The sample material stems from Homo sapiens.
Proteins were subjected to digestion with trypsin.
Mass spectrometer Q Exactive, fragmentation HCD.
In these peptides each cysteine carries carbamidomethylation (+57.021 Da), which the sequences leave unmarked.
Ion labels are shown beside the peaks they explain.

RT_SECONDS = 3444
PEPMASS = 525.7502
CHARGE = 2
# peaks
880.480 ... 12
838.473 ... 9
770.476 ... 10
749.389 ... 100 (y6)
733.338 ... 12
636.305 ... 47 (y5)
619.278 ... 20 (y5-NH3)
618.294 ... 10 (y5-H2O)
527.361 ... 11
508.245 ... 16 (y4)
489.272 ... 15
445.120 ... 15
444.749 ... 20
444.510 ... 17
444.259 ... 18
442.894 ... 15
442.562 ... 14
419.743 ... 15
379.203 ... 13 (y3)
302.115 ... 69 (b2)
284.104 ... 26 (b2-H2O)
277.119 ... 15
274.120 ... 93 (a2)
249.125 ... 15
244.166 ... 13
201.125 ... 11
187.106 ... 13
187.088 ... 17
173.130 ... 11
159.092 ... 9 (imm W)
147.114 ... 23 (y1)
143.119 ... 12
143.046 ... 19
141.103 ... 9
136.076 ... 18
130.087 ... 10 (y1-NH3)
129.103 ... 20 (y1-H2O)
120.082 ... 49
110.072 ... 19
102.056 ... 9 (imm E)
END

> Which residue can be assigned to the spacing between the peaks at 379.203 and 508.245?
Observed 129.042, residue mass 129.043, matched to glutamate (E).

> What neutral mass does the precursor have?
With 1.00728 as the proton mass, (m/z − 1.00728) × 2 = 1049.486 Da.

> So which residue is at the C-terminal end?
The residue is lysine (K).

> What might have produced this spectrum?
DWIQETMK
Conf.: 99%